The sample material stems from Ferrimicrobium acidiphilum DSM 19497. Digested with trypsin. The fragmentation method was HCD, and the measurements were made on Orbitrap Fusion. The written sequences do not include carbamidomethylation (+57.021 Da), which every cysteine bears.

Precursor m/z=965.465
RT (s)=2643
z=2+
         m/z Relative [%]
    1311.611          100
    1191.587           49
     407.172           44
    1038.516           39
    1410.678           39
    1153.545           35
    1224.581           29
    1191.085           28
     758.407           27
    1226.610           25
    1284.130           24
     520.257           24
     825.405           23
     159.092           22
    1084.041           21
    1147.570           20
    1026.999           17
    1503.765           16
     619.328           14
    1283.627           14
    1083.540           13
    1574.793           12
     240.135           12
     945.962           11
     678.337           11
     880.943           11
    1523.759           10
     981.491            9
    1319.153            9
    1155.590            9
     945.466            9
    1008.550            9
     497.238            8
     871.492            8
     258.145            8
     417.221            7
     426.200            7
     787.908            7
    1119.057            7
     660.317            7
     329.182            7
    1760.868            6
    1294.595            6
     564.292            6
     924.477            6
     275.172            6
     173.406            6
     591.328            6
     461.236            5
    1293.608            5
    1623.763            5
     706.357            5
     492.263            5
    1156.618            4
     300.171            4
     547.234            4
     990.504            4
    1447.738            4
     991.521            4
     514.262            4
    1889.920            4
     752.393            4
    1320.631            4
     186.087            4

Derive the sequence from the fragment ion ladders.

From precursor m/z 965.465 and charge 2+, the neutral mass comes to 1928.915 Da.

y ladder from the C-terminus, baseline water + proton = 19.018:
y? 417.221: +398.203 = unidentified residues
y? 564.292: +147.071 = F
y? 678.337: +114.045 = N
y? 825.405: +147.068 = F
y? 924.477: +99.072 = V
y? 981.491: +57.014 = G
y? 1038.516: +57.025 = G
y? 1153.545: +115.029 = D
y? 1224.581: +71.036 = A
y? 1311.611: +87.030 = S
y? 1410.678: +99.067 = V
y? 1523.759: +113.081 = L/I
Last y ion to whole peptide (MH+): 406.16 = unidentified residues

The b ions, taken from the N-terminus, build up from a proton (1.007):
b? 407.172: +406.165 = unidentified residues
b? 520.257: +113.085 = L/I
b? 619.328: +99.071 = V
b? 706.357: +87.029 = S

That gives [406.165 Da]LVSADGGVFNF[398.203 Da]; these steps do not settle the rest. Each L may be isoleucine.

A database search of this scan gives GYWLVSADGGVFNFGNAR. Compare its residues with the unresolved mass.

Gap 406.165 -> GYW (406.164)
Gap 398.203 -> GNAR (398.203)
The whole peptide comes to 1928.917 Da, against 1928.915 measured.

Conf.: very high
Peaks accounted for: 159.092 W immonium, 186.087 internal NA, 240.135 internal VSA-H2O, 258.145 internal VSA, 300.171 internal WL, 407.172 b3, 417.221 y4, 492.263 a4, 520.257 b4, 564.292 y5, 591.328 a5, 619.328 b5, 678.337 y6, 706.357 b6, 825.405 y7, 924.477 y8, 981.491 y9, 1038.516 y10, 1153.545 y11, 1224.581 y12, 1293.608 y13-H2O, 1294.595 y13-NH3, 1311.611 y13, 1410.678 y14, 1523.759 y15